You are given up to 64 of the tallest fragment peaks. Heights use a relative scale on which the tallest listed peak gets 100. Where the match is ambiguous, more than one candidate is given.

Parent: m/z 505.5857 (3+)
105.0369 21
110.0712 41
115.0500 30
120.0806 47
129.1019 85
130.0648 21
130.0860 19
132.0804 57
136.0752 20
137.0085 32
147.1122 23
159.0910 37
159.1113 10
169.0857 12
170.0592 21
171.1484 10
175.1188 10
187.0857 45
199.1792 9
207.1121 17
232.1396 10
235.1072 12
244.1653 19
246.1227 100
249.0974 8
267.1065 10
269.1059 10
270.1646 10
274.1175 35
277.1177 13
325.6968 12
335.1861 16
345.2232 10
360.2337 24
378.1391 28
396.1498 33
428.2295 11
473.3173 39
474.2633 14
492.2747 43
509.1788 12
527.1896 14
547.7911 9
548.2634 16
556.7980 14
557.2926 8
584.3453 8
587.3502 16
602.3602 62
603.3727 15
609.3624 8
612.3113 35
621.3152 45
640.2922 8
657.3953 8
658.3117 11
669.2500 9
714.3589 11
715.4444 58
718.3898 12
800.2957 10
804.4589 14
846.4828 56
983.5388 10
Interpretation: SWEEHMIEIGRK 99%
Explained intensity: 58% | Bonds covered: 10 of 11 | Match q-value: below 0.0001 | Source protein: Transcription factor A, mitochondrial (TFAM, F7FXP0) | Protein positions: 217-228 | Taxon: Macaca mulatta | Measured neutral mass: 1513.735 Da | Residues the ladder does not order: G10-R11
Peaks accounted for: 110.0712: H immonium; 129.1019: y1-H2O; 130.0860: y1-NH3; 147.1122: y1; 159.0910: W immonium; 246.1227: a2; 249.0974: internal EH-H2O; 267.1065: internal EH; 269.1059: internal HM; 274.1175: b2; 360.2337: y3; 378.1391: internal EEH-H2O; 396.1498: internal EEH; 473.3173: y4; 492.2747: y8(2+); 527.1896: internal EEHM; 547.7911: y9-H2O(2+); 556.7980: y9(2+); 584.3453: y5-H2O; 602.3602: y5; 612.3113: y10-H2O(2+); 621.3152: y10(2+); 714.3589: y11(2+); 715.4444: y6; 800.2957: b6; 846.4828: y7; 983.5388: y8

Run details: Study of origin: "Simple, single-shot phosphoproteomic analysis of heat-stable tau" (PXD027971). The study's record names Macaca mulatta and Rattus norvegicus. Recorded for this sample: material: dorsolateral prefrontal cortex; time: 25.3 years of age; age group: aged; extract: heat-stable fraction, total lysate (unenriched). Protease for the digest: trypsin. The measurements were made on Q Exactive.